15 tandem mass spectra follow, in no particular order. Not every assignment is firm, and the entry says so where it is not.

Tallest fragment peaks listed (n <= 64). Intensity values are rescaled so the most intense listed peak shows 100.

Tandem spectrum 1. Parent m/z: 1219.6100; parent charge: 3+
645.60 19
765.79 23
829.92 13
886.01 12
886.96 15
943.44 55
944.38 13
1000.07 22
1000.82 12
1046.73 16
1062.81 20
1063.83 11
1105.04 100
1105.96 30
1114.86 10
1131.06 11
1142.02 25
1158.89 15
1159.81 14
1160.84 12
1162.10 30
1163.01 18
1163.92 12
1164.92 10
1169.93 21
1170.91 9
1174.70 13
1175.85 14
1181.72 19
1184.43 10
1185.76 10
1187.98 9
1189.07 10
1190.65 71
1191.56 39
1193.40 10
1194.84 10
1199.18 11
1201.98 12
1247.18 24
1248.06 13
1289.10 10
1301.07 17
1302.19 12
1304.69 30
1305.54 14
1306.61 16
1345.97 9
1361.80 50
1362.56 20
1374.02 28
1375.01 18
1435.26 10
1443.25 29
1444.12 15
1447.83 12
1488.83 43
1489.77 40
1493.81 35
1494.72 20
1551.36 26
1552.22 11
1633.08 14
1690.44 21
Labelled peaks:
645.60: y_5
1062.81: y_10
1175.85: y_11 +L
1374.02: y_13 +PT
765.79: y_14++ +R
1105.04: y_20++
1361.80: y_25++
1493.81: y_27++ +TY
1551.36: y_28++ +D
1633.08: y_29++ +Y
1690.44: y_30++ +D
1447.83: b_12
1158.89: y_11-NH3
1345.97: b_24-H2O++
943.44: b_16++ or y_17++
1000.07: b_17++ or y_18++
1190.65: b_20++ or y_22++
1063.83: y_10 M+1
1375.01: y_13 M+1
Proposed sequence: IYDYDTYNDLGNPLLN(+0.98)LQRPTLGGSTDLPYPR isolated at M+1 (prob. 65%); or IYDYDTYNDLGNPLLNLQ(+0.98)RPTLGGSTDLPYPR isolated at M+1 (prob. 15%)

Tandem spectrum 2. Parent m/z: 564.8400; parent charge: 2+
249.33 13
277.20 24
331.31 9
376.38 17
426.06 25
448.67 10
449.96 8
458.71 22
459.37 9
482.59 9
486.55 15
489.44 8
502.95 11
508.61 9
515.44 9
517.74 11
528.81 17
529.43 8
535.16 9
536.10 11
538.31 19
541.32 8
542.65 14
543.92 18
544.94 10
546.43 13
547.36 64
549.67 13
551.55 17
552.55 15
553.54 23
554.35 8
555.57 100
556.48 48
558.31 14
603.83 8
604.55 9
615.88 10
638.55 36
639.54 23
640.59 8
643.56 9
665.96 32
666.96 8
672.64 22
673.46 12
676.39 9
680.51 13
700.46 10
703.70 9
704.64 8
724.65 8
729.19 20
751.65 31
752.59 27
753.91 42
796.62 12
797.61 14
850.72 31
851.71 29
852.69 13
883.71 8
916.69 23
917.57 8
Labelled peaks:
331.31: y_3 +SPK
638.55: y_6 +GHI
751.65: y_7 +L
850.72: y_8 +V
426.06: y_8++
482.59: y_9++ +L
277.20: b_2 +YL
376.38: b_3 +V
489.44: b_4 +L
546.43: b_5 +G
796.62: b_7 +HI
883.71: b_8 +S
529.43: b_5-NH3
249.33: a_2
Proposed sequence: YLVLGHISPK isolated at M+2 (prob. 99%)
Mods: none

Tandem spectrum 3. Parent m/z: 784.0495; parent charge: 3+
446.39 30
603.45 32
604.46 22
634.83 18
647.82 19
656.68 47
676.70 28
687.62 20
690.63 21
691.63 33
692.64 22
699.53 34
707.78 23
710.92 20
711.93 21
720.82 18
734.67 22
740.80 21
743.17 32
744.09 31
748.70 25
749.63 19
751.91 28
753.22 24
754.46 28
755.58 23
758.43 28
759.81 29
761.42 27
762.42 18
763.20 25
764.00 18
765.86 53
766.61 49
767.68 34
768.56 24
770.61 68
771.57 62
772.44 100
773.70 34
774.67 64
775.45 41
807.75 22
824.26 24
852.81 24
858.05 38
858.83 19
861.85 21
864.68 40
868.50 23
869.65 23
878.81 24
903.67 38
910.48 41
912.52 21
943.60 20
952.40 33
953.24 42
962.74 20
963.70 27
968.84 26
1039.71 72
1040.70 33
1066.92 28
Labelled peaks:
446.39: y_4
647.82: y_12++
691.63: y_13++ +S
912.52: y_17++
754.46: b_8
707.78: b_14++
743.17: b_15++ +A
952.40: b_19++
943.60: b_19-H2O++
Proposed sequence: QAGPATVELTSTEEAGDFVGQNK isolated at M+1 (prob. 75%); or MKEDYDGAEPSGNSVAAINLLR (prob. 10%)

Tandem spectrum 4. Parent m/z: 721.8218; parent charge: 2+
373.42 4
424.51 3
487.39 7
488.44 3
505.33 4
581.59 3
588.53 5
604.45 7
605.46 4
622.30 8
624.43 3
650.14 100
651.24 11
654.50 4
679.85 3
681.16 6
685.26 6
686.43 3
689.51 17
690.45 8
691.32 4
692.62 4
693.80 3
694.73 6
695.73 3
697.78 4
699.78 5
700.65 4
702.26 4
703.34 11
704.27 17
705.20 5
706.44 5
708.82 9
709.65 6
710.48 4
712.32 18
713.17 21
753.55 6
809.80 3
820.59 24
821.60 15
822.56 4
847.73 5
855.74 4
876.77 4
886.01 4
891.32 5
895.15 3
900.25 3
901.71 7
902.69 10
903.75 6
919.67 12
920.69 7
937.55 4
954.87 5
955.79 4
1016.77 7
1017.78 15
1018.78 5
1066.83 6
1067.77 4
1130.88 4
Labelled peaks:
373.42: y_3 +PEK
487.39: y_4 +N
588.53: y_5 +T
689.51: y_6 +T
820.59: y_7 +M
919.67: y_8 +V
622.30: b_5
753.55: b_6 +M
901.71: y_8-H2O
902.69: y_8-NH3
505.33: b_4-H2O
604.45: b_5-H2O
937.55: b_8-H2O
712.32: p-H2O++
488.44: y_4 M+1
690.45: y_6 M+1
821.60: y_7 M+1
903.75: y_8-NH3 M+1
920.69: y_8 M+1
Proposed sequence: EDMFVMTTNPEK isolated at M+1 (prob. 99%)
Mods: none

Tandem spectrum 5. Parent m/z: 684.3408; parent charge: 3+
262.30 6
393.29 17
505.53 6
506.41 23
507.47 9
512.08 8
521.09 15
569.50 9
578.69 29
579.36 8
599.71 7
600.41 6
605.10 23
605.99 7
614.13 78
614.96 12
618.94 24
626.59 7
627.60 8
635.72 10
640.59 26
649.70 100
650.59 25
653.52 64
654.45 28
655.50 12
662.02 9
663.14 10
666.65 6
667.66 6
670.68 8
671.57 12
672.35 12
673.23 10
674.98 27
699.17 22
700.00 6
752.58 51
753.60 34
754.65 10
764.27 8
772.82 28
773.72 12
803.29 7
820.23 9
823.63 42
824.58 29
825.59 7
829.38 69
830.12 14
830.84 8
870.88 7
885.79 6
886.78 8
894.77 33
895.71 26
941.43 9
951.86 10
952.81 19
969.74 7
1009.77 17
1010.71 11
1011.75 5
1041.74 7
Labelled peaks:
262.30: y_2 +DK
393.29: y_3 +M
506.41: y_4 +L
653.52: y_5 +F
752.58: y_6 +V
823.63: y_7 +A
1009.77: y_9 +DA
505.53: y_9++
830.84: y_15++
626.59: b_5
969.74: b_8 +DDL
521.09: b_9++ +A
578.69: b_10++ +D
614.13: b_11++ +A
649.70: b_12++ +A
699.17: b_13++ +V
772.82: b_14++ +F
829.38: b_15++ +L
512.08: b_9-H2O++
569.50: b_10-H2O++
605.10: b_11-H2O++
640.59: b_12-H2O++
820.23: b_15-H2O++
885.79: b_16-H2O++
894.77: b_16++ or y_8
507.47: y_4 M+1
654.45: y_5 M+1
1010.71: y_9 M+1
Proposed sequence: EFLHVDDLADAAVFLMDK isolated at M+2 (prob. 99%)
Mods: none

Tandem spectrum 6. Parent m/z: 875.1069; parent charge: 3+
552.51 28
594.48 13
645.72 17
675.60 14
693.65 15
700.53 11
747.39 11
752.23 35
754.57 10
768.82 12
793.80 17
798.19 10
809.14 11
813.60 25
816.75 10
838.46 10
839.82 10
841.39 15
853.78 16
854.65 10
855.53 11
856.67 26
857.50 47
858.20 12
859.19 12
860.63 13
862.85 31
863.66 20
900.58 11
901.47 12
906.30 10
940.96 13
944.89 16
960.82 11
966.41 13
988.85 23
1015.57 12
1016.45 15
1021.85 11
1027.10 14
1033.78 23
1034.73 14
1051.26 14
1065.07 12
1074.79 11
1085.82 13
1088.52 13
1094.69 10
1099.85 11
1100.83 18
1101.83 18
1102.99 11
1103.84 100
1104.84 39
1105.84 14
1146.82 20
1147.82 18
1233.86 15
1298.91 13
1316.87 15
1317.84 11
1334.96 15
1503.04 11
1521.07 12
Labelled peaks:
594.48: y_4
693.65: y_5 +V
1103.84: y_9
552.51: y_9++
645.72: y_10++ +W
906.30: y_15++
700.53: b_6
813.60: b_7 +I
1033.78: b_9 +GY
1146.82: b_10 +L
1233.86: b_11 +S
1334.96: b_12 +T
966.41: b_17++
1051.26: b_19++ +VA
675.60: y_5-H2O
1085.82: y_9-H2O
1316.87: b_12-H2O
752.23: b_13-H2O++
1034.73: b_9 M+1
1104.84: y_9 M+1
1147.82: b_10 M+1
1317.84: b_12-H2O M+1
Proposed sequence: ALEQEEIGYLSTWPEALVAW(+3.99)WK (prob. 20%); or ALEQEEIGYLSTWPEALVAWW(+3.99)K (prob. 20%)

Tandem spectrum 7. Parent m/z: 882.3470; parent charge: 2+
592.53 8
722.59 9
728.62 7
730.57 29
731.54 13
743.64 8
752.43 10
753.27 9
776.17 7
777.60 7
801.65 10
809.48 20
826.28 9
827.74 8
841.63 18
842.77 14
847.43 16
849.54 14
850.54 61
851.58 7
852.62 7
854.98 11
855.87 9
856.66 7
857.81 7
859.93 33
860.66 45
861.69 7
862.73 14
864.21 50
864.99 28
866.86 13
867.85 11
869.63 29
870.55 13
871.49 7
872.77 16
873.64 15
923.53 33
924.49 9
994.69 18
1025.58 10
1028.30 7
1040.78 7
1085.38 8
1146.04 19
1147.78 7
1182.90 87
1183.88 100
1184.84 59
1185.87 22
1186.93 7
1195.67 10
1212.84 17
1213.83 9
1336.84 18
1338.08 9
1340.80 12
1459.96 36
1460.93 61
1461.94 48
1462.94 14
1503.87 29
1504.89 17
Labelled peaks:
722.59: y_6
809.48: y_7 +S
923.53: y_8 +N
994.69: y_9 +A
1212.84: y_10 +W(+31.99)
1340.80: y_11 +Q
1503.87: y_12 +Y
826.28: y_13++ +M(+15.99)
841.63: b_6
1195.67: y_10-NH3
743.64: y_12-H2O++
1025.58: b_8-NH3
752.43: b_5-H2O or y_12++
924.49: y_8 M+1
1213.83: y_10 M+1
1504.89: y_12 M+1
Proposed sequence: LM(+15.99)YQW(+31.99)ANSDDDDSR (prob. 40%)

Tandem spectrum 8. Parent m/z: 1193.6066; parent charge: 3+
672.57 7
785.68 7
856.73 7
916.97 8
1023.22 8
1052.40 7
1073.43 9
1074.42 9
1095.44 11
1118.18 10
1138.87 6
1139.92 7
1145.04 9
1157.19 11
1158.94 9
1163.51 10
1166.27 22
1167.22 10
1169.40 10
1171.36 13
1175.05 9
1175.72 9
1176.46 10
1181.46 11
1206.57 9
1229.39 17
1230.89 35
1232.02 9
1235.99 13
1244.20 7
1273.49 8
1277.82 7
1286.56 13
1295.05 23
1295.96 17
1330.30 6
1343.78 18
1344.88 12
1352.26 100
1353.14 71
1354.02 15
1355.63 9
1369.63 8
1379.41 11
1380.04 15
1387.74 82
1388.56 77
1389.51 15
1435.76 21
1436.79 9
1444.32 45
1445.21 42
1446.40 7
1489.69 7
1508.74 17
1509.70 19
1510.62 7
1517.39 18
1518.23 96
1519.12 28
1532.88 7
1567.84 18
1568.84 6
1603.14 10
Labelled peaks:
1073.43: y_20++
1166.27: y_22++ +N(+0.98)A
1230.89: y_23++ +E
1295.05: y_24++ +E
1352.26: y_25++ +N
1387.74: y_26++ +A
1444.32: y_27++ +I
1518.23: y_28++ +F
1603.14: y_30++ +AV
1157.19: y_22-H2O++
Proposed sequence: TTVAAVFIANEEN(+0.98)ATVLGIGADALM(+15.99)DAHELDFLK isolated at M+2 (prob. 30%)

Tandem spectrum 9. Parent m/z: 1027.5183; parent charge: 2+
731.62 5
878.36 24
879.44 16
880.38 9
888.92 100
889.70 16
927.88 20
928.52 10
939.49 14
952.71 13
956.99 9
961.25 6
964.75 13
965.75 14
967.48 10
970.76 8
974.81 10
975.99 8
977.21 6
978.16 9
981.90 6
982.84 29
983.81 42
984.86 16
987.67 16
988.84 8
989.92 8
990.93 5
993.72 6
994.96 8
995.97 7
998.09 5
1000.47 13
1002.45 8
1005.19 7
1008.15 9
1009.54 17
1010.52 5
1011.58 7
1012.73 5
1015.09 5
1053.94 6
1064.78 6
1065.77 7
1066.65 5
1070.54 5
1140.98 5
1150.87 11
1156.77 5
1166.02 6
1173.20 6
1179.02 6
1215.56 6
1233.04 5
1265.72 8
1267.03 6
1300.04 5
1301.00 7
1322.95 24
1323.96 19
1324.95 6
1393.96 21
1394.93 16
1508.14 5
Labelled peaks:
987.67: y_9
1150.87: y_10 +Y
1265.72: y_11 +D
1322.95: y_12 +G
1393.96: y_13 +A
731.62: b_7
888.92: y_17++ or y_8
988.84: y_9 M+1
1323.96: y_12 M+1
1394.93: y_13 M+1
Proposed sequence: NYPATLAGDYVESELAAIR isolated at M+1 (prob. 55%)

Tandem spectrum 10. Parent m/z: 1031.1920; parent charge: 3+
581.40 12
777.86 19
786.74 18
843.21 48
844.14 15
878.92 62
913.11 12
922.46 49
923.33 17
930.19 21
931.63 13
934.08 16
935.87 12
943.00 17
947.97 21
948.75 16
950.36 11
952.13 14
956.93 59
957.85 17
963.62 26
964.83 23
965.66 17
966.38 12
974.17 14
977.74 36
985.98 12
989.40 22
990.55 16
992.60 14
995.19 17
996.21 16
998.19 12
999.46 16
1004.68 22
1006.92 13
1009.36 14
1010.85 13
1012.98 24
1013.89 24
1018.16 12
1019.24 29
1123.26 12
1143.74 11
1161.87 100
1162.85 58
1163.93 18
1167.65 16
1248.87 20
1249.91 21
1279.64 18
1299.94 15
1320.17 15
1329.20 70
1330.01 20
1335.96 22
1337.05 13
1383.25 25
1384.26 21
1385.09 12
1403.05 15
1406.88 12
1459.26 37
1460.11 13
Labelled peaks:
935.87: y_8
1161.87: y_10 +PE
1248.87: y_11 +S
1335.96: y_12 +S
1406.88: y_13 +A
878.92: b_16++
922.46: b_17++ +S
966.38: b_18++ +S
1329.20: b_25++
1403.05: b_26++ +F
1459.26: b_27++ +I
1143.74: b_21++ or y_10-H2O
1162.85: y_10 M+1
1337.05: y_12 M+1
Proposed sequence: AN(+0.98)PFITQLEHYLSGLASSPEESNAVFIR (prob. 35%); or ANPFITQ(+0.98)LEHYLSGLASSPEESNAVFIR (prob. 10%)

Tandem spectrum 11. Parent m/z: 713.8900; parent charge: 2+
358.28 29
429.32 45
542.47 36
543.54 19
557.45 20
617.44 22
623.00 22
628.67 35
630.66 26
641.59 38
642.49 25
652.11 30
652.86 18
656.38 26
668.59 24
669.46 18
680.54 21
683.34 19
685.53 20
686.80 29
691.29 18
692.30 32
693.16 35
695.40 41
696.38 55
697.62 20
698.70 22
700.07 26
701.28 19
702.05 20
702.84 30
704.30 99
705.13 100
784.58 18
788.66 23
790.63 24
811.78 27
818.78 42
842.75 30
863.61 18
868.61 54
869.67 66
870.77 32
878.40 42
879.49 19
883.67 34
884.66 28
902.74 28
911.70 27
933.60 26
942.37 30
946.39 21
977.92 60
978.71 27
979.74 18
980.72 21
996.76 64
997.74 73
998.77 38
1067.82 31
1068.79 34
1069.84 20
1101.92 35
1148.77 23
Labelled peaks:
358.28: y_4
542.47: y_6 +IA
641.59: y_7 +V
811.78: y_9 +GI
868.61: y_10 +G
996.76: y_11 +Q
557.45: b_5
784.58: b_8 +GGI
883.67: b_9 +V
1067.82: b_11 +IA
429.32: y_5 or b_4
704.30: p-H2O++
Proposed sequence: GGWQQGGIVIAGPGK isolated at M+2 (prob. 99%)
Mods: none

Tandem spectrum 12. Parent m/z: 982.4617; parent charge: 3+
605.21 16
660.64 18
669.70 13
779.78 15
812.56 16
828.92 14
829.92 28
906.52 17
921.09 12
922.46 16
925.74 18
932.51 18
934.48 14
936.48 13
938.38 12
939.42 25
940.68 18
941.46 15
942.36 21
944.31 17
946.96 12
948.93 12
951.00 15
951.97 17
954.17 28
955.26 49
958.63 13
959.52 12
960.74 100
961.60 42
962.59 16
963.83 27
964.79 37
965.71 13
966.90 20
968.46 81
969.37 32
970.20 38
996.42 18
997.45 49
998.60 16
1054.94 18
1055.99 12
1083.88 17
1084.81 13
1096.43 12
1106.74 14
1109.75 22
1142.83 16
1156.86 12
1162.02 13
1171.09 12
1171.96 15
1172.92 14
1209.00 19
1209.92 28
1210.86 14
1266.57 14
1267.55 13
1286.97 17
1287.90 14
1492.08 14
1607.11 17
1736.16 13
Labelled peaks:
940.68: y_8
997.45: y_9 +G
936.48: y_17++
1083.88: y_19++ +FF
906.52: y_24+++
925.74: b_9
1171.96: b_11 +FV
1286.97: b_12 +D
1209.92: y_21++ or y_11
998.60: y_9 M+1
1287.90: b_12 M+1
Proposed sequence: GGLALNHDFFVDFGDEPN(+0.98)GPALAHEM(+15.99)R isolated at M+2 (prob. 30%)

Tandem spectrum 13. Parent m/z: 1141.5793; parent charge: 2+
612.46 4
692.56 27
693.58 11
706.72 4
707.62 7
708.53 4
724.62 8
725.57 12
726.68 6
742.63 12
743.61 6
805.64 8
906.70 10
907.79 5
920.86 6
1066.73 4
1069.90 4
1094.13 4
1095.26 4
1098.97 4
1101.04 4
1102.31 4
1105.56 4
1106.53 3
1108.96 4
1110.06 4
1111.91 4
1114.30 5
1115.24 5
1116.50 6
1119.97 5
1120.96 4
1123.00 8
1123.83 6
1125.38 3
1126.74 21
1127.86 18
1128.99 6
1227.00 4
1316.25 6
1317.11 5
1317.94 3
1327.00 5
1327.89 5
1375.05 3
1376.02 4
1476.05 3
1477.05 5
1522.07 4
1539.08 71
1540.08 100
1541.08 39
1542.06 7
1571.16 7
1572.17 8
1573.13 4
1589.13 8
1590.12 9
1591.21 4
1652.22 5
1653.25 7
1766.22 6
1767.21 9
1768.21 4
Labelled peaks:
692.56: y_6
805.64: y_7 +L
906.70: y_8 +T
1126.74: y_10 +GY
1327.00: y_12 +TV
1539.08: y_14 +PD
1766.22: y_16 +NI
742.63: b_8
1476.05: b_15
1589.13: b_16 +L
612.46: b_7-NH3
724.62: b_8-H2O
725.57: b_8-NH3
1571.16: b_16-H2O
693.58: y_6 M+1
726.68: b_8-NH3 M+1
743.61: b_8 M+1
907.79: y_8 M+1
1127.86: y_10 M+1
1590.12: b_16 M+1
Proposed sequence: AGATTLNIPDTVGYTLPSEFGR isolated at M+2 (prob. 75%); or AGATTLN(+0.98)IPDTVGYTLPSEFGR isolated at M+1 (prob. 15%)

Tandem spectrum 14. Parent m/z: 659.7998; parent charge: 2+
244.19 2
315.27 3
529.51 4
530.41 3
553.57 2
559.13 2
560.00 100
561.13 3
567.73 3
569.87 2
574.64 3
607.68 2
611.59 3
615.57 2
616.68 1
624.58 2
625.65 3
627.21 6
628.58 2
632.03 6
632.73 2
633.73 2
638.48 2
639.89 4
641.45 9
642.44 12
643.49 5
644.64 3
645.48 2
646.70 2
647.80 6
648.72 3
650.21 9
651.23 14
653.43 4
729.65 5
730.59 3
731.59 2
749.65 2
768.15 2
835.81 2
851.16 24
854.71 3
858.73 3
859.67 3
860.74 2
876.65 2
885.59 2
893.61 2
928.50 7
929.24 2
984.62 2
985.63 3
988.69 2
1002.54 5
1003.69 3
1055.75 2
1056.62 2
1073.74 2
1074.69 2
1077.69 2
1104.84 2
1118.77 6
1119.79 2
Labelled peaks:
244.19: y_2 +PK
315.27: y_3 +A
529.51: y_5 +DV
729.65: y_7 +AE
1002.54: b_9
1073.74: b_10 +A
642.44: b_6-NH3
984.62: b_9-H2O
641.45: b_6-H2O or y_6-NH3
650.21: p-H2O++
643.49: b_6-NH3 M+1
1003.69: b_9 M+1
Proposed sequence: EAEEEAEDVAPK isolated at M+2 (prob. 70%)

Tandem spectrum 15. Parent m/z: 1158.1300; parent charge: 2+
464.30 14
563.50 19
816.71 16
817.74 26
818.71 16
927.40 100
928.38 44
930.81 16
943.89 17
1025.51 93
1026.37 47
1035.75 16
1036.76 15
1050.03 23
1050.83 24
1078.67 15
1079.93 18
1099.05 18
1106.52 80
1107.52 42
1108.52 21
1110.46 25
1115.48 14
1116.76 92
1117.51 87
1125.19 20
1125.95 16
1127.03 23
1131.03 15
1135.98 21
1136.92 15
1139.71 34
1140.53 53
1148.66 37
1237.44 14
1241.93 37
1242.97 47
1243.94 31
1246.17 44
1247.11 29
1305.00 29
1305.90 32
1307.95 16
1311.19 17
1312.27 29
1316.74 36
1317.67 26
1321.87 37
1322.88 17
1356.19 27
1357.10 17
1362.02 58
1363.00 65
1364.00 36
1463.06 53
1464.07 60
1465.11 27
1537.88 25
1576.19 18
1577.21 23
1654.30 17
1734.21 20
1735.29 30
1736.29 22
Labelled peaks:
1078.67: y_9
1362.02: y_11 +PW
1463.06: y_12 +T
1035.75: y_19-H2O++
464.30: b_5-NH3
563.50: b_6-NH3
1464.07: y_12 M+1
Proposed sequence: QPVGVVGTITPWNFPLAM(+15.99)ITR isolated at M+2 (prob. 60%)

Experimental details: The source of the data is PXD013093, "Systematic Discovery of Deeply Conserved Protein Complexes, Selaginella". Organism: Selaginella moellendorffii. Native extract in Tris/NaCl/NP40 buffer; SEC or triple-column ion exchange (PolyWax, PolyWax, PolyCAT) HPLC fractionation; SP3 or ultrafiltration buffer exchange, reduction/alkylation, trypsin digest, C18 desalting; 75 min data-dependent LC-MS/MS on Orbitrap Fusion/Lumos. Peptides were generated by digestion with trypsin. Which instrument? Orbitrap Fusion Lumos. Fragment masses are of low resolution, good to about 0.5 m/z.